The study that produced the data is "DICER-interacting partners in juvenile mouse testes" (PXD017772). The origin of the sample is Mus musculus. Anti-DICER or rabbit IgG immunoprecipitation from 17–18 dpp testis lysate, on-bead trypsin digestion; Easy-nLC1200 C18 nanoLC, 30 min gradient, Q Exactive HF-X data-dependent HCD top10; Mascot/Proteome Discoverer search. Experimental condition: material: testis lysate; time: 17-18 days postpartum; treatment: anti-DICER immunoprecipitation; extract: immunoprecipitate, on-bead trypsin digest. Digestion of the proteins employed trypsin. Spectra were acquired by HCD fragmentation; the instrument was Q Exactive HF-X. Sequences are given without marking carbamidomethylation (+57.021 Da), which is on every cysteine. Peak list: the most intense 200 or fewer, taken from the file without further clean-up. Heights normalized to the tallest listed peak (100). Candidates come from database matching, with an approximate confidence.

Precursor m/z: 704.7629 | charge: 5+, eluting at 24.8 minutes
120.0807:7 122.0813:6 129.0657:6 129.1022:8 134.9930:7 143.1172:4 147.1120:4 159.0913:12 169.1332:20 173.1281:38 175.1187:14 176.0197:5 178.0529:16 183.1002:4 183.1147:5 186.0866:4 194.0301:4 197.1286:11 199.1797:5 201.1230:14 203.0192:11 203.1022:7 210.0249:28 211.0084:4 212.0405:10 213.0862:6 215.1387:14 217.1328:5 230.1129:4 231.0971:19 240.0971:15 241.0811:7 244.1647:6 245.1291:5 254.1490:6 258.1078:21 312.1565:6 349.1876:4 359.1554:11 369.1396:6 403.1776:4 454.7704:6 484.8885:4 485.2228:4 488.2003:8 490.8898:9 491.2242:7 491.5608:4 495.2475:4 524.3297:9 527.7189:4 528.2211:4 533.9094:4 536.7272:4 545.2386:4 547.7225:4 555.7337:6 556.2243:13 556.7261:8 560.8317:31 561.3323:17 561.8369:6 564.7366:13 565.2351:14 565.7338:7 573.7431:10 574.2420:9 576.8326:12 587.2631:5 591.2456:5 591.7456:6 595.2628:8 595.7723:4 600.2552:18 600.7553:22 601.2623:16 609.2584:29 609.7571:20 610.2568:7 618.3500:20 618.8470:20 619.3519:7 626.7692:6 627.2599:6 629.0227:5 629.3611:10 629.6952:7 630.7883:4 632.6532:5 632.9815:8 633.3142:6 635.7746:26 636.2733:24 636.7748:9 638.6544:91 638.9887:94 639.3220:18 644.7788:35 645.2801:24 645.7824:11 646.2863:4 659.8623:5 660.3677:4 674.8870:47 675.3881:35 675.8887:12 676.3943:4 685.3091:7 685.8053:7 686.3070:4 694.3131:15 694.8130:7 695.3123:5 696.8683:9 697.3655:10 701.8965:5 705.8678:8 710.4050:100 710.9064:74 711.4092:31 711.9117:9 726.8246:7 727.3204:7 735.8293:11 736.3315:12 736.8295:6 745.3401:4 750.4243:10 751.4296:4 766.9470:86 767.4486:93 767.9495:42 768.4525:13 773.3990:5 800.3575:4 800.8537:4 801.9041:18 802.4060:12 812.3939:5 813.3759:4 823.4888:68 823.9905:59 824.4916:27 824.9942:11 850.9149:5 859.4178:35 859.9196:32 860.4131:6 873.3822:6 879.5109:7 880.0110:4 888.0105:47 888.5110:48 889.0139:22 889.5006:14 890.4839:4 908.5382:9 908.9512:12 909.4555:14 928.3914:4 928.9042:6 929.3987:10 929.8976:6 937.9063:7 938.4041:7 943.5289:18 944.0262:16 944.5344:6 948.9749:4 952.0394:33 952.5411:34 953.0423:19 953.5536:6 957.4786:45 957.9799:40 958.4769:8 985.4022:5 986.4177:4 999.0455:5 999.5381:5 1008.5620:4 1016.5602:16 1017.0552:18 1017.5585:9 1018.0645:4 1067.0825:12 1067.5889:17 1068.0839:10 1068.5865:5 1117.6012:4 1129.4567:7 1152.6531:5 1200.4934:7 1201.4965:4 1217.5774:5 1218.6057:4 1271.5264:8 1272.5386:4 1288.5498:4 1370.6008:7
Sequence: QGPPHTPDDGSGAAVTEQELLALDTIRPEHVLR
Confidence in the match: 99%
Elemental formula: C151H243N45O52
Monoisotopic mass: 3518.7754 Da
Mass error: +0.8 ppm
Explained intensity: 66%
Cleavages seen: 17 of 32
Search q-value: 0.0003
Ions assigned: 175.1187 y1 +R, 524.3297 y4 +HVL, 750.4243 y6 +PE, 560.8317 y9^2 +TIR, 618.3500 y10^2 +D, 674.8870 y11^2 +L, 710.4050 y12^2 +A, 766.9470 y13^2 +L, 823.4888 y14^2 +L, 888.0105 y15^2 +E, 952.0394 y16^2 +Q, 1016.5602 y17^2 +E, 1067.0825 y18^2 +T, 186.0866 b2 +QG, 573.7431 b12^2, 609.2584 b13^2 +A, 1288.5498 b14 +A, 644.7788 b14^2, 694.3131 b15^2 +V, 873.3822 b18^2 +TEQ, 937.9063 b19^2 +E, 889.5006 y7-NH3, 701.8965 y12-NH3^2, 943.5289 y16-NH3^2, 985.4022 b10-NH3, 1129.4567 b12-NH3, 564.7366 b12-H2O^2, 565.2351 b12-NH3^2, 1200.4934 b13-NH3, 600.2552 b13-H2O^2, 1271.5264 b14-NH3, 635.7746 b14-H2O^2, 1370.6008 b15-NH3, 685.3091 b15-H2O^2, 735.8293 b16-H2O^2, 800.3575 b17-H2O^2, 928.9042 b19-H2O^2, 929.3987 b19-NH3^2, 129.0657 internal GA, 173.1281 internal VT-CO, 197.1286 internal TI-H2O, 201.1230 internal VT, 203.1022 internal TE-CO, 213.0862 internal PD, 215.1387 internal TI, 230.1129 internal EQ-CO, 231.0971 internal TE, 240.0971 internal EQ-H2O, 258.1078 internal EQ, 359.1554 internal TEQ, 488.2003 internal TEQE, 561.3323 y9^2 iso1, 561.8369 y9^2 iso2, 565.7338 b12-NH3^2 iso1, 574.2420 b12^2 iso1, 600.7553 b13-H2O^2 iso1, 601.2623 b13-H2O^2 iso2, 609.7571 b13^2 iso1, 610.2568 b13^2 iso2, 618.8470 y10^2 iso1, 619.3519 y10^2 iso2, 636.2733 b14-H2O^2 iso1, 636.7748 b14-H2O^2 iso2, 645.2801 b14^2 iso1, 645.7824 b14^2 iso2, 646.2863 b14^2 iso3, 675.3881 y11^2 iso1, 675.8887 y11^2 iso2, 676.3943 y11^2 iso3, 685.8053 b15-H2O^2 iso1, 686.3070 b15-H2O^2 iso2, 694.8130 b15^2 iso1, 695.3123 b15^2 iso2, 710.9064 y12^2 iso1, 711.4092 y12^2 iso2, 711.9117 y12^2 iso3, 736.3315 b16-H2O^2 iso1, 736.8295 b16-H2O^2 iso2, 751.4296 y6 iso1, 767.4486 y13^2 iso1, 767.9495 y13^2 iso2, 768.4525 y13^2 iso3, 800.8537 b17-H2O^2 iso1, 823.9905 y14^2 iso1, 824.4916 y14^2 iso2, 824.9942 y14^2 iso3, 888.5110 y15^2 iso1, 889.0139 y15^2 iso2, 929.8976 b19-NH3^2 iso1, 938.4041 b19^2 iso1, 944.0262 y16-NH3^2 iso1, 944.5344 y16-NH3^2 iso2, 952.5411 y16^2 iso1, 953.0423 y16^2 iso2, 1017.0552 y17^2 iso1, 1017.5585 y17^2 iso2, 1018.0645 y17^2 iso3, 1067.5889 y18^2 iso1, 1068.0839 y18^2 iso2, 1068.5865 y18^2 iso3, 1201.4965 b13-NH3 iso1, 1272.5386 b14-NH3 iso1